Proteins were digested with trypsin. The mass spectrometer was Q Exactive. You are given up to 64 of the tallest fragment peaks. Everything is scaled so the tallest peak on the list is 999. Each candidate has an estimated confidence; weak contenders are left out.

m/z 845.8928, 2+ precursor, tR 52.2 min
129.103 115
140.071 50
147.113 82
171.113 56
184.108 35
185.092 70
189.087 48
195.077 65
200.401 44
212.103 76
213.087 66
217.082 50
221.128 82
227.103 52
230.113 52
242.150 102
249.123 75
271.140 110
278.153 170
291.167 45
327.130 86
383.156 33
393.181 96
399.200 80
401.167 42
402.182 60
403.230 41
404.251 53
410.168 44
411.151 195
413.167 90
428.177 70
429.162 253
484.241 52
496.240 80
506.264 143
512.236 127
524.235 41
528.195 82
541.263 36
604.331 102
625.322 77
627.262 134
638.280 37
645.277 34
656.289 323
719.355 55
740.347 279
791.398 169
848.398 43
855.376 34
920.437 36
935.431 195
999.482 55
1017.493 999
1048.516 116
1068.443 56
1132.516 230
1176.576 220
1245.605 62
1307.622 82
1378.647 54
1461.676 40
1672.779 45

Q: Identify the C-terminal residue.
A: Lysine, K.

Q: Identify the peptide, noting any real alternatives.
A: QTDTLDPEGEVIDMK
P(correct): 0.99

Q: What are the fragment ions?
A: 129.103: y1-18 | 147.113: y1 | 189.087: int TD-28 | 212.103: b2-18 | 213.087: b2-17 | 217.082: int TD | 227.103: int PE | 230.113: b2 | 278.153: y2 | 327.130: b3-18 | 393.181: y3 | 413.167: int PEGE | 428.177: b4-18 | 429.162: b4-17 | 506.264: y4 | 512.236: int PEGEV | 541.263: b5-18 | 625.322: int PEGEVI | 656.289: b6-18 | 791.398: y7 | 920.437: y8 | 999.482: y9-18 | 1017.493: y9 | 1068.443: b10-18 | 1132.516: y10 | 1245.605: y11 | 1461.676: y13

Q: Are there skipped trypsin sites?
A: Zero.

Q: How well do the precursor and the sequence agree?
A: The expected m/z is 845.8956, making the error -3.4 ppm.